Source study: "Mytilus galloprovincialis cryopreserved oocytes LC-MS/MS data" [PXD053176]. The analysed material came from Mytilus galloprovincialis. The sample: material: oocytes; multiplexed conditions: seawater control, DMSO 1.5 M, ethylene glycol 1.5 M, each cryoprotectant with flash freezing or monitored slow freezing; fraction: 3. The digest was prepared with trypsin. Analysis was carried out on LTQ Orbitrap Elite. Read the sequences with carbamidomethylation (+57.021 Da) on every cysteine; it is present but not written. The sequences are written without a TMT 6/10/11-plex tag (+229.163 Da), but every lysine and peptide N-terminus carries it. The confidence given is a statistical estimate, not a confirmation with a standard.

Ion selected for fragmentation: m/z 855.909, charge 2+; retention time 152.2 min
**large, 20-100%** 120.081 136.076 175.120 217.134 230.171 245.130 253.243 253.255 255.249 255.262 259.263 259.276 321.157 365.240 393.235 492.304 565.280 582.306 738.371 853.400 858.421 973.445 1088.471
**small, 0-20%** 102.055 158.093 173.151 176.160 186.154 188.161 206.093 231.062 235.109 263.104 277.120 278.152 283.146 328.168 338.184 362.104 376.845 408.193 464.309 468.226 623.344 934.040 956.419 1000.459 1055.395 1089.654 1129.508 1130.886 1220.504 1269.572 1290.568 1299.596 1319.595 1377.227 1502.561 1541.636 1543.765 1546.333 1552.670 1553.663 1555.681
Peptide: YVMN(deam)DFEPFYR
How sure: 99%
Chemical formula: C78[13C]4H112N15[15N]O22S | Protein: Vitellogenin (MGAL_10B083961, A0A8B6F3S5) | Taxon: Mytilus galloprovincialis | Precursor neutral mass: 1709.803 Da | Order taken from the database: F6-E7, P8-F9
Marked peaks: {"imm E": 102.06, "imm F": 120.08, "imm Y": 136.08, "y1-NH3": 158.09, "y1": 175.12, "int. PF-CO": 217.13, "cleaved tag": 230.17, "int. N(deam)D": 231.06, "int. DF-CO": 235.11, "int. PF": 245.13, "int. DF": 263.10, "int. FE": 277.12, "y2-NH3": 321.16, "y2": 338.18, "int. MN(deam)D": 362.10, "a1": 365.24, "b1": 393.24, "int. PFY": 408.19, "a2": 464.31, "y3-NH3": 468.23, "b2": 492.30, "y4-NH3": 565.28, "y4": 582.31, "b3": 623.34, "b4": 738.37, "b5": 853.40, "y6": 858.42, "y7-NH3": 956.42, "y7": 973.45, "y8": 1088.47, "b7": 1129.51}